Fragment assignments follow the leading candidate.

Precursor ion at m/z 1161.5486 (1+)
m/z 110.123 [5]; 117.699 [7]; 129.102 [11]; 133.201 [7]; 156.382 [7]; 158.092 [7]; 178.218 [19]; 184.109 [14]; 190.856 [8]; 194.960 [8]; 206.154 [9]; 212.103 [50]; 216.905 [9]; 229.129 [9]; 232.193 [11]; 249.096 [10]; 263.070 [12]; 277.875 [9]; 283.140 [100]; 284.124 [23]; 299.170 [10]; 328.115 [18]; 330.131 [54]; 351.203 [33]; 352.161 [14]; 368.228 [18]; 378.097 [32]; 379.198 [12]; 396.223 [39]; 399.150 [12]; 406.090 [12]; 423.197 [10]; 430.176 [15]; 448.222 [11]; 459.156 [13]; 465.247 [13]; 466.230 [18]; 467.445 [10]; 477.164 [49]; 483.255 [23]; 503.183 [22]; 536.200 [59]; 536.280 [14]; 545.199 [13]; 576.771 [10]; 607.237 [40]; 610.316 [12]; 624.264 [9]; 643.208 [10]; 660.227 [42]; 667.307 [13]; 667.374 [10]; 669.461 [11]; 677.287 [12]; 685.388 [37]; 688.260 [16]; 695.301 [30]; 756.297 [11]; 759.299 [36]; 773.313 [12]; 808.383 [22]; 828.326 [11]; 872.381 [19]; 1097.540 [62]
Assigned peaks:
m/z 685.388: y7
m/z 330.131: b3
m/z 477.164: b4
m/z 688.260: b6
m/z 759.299: b7
m/z 872.381: b8
m/z 667.374: y7-H2O
m/z 624.264: b6-CH4SO
m/z 695.301: b7-CH4SO
m/z 808.383: b8-CH4SO
m/z 1097.540: parent-CH4SO
Sequences that fit:
#1 VDDM[Oxidation]PNALSAL (very high, 99%)
Elemental formula: C48H80N12O19S
Monoisotopic mass: 1160.5383 Da
Matched intensity: 27%
Backbone bonds with an ion: 5 of 10
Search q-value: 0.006
Source protein: Hemoglobin subunit alpha (HBA1, P69905)
Precursor neutral mass: 1160.541 Da
Residues the ladder does not order: V1-D3, P5-N6, S9-L11

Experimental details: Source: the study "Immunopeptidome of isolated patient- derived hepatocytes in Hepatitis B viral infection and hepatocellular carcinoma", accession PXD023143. Species: Homo sapiens. Sample conditions: extract: HLA-I bound peptides (immunoprecipitation). Peptides analyzed as is, no protease digest. MS instrument: Orbitrap Fusion Lumos | fragmentation: HCD.